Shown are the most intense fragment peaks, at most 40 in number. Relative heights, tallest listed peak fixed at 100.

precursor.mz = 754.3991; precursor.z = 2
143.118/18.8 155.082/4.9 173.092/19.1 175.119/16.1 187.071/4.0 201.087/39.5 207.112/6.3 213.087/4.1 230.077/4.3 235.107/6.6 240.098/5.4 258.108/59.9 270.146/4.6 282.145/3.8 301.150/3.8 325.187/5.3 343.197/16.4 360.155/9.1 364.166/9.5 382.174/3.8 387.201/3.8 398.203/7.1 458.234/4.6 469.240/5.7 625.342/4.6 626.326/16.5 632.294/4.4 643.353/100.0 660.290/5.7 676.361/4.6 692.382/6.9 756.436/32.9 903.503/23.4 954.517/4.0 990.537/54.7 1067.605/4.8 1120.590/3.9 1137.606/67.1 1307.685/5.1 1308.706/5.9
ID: AEGIFSFLPATQAR
Estimated confidence: 0.99
PTMs: none; Error: +0.4 ppm; Backbone bonds with an ion: 8 of 13; Protein: Mitochondrial outer membrane protein porin (MMYC01_203159, A0A175VWW7); Observed mass: 1506.784 Da; Order not shown by the fragments: A1-E2, P9-A13
Annotated peaks:
- y1, 175.119
- y6, 643.353
- y7, 756.436
- y8, 903.503
- y9, 990.537
- y10, 1137.606
- b2, 201.087
- b3, 258.108
- y4-17, 458.234
- y6-18, 625.342
- y6-17, 626.326
- b3-18, 240.098
- a2, 173.092
- int(EG), 187.071
- int(FS-28), 207.112
- int(FS), 235.107
- int(PAT), 270.146
- int(ATQ), 301.150
- int(FSF-18), 364.166
- int(FSF), 382.174
- int(PATQ), 398.203
- int(PATQA), 469.240

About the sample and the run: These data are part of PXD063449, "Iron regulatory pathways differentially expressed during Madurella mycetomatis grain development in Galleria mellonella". The sample was taken from Madurella mycetomatis. Conditions of this sample: strain: MM55; material: mycelia; treatment: iron limitation; time: 7 days; medium: iron-deplete yeast nitrogen base with glucose and glutamine, pH 6.5; extract: SDS lysate, FASP tryptic digest. Protein digestion was performed with trypsin. MS instrument: Q Exactive | fragmentation: HCD.